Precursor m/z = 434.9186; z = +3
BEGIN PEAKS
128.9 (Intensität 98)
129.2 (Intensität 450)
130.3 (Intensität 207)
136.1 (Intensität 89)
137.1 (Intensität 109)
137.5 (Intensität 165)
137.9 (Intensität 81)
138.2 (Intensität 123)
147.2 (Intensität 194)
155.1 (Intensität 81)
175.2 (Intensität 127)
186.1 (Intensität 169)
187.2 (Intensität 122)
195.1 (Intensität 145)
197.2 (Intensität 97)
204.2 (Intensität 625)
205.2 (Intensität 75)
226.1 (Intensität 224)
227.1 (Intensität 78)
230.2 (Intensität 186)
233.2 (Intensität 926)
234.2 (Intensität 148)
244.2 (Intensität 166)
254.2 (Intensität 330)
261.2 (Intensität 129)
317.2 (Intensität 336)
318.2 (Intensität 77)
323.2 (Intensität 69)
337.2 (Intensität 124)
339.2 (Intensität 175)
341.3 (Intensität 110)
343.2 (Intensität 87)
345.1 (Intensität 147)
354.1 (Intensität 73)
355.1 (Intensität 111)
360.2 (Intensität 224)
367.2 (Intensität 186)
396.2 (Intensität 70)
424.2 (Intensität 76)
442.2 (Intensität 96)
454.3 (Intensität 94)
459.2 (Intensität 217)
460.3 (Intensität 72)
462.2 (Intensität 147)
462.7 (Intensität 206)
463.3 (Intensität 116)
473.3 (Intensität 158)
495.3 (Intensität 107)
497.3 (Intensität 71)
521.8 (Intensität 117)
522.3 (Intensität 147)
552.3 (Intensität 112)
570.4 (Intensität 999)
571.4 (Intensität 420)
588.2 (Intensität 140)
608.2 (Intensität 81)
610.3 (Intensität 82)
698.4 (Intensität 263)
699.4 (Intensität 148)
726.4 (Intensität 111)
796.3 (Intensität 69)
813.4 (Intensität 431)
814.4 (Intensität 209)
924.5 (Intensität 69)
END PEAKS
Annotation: y1-H2O (129.2) | y1 (147.2) | y2-H2O (186.1) | y2 (204.2) | a2 (233.2) | b2 (261.2) | y3 (317.2) | b6++ (367.2) | a4 or y9-H2O++ (462.2) | y5 (473.3) | y10++ (522.3) | y6 (570.4) | y6 M+1 (571.4) | b5-NH3 (588.2) | y7 (698.4) | y7 M+1 (699.4) | y8 (813.4) | y8 M+1 (814.4) | y9-NH3 (924.5)
Proposed peptide: FLTQDKPGVIGK (confident)
Formula: C60H99N15O17; Explained intensity: 53%; Organism: Trichodesmium erythraeum; Neutral mass: 1301.734 Da; Residues the ladder does not order: F1-L2, T3-Q4, G8-V9

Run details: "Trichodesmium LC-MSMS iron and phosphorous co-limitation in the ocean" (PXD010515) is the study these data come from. Sample organism: Trichodesmium erythraeum IMS101. Sample conditions: strain: IMS101. Cleaved with trypsin. What were the spectra measured on? Orbitrap Fusion. The fragment scans are low resolution (about ±0.5 m/z).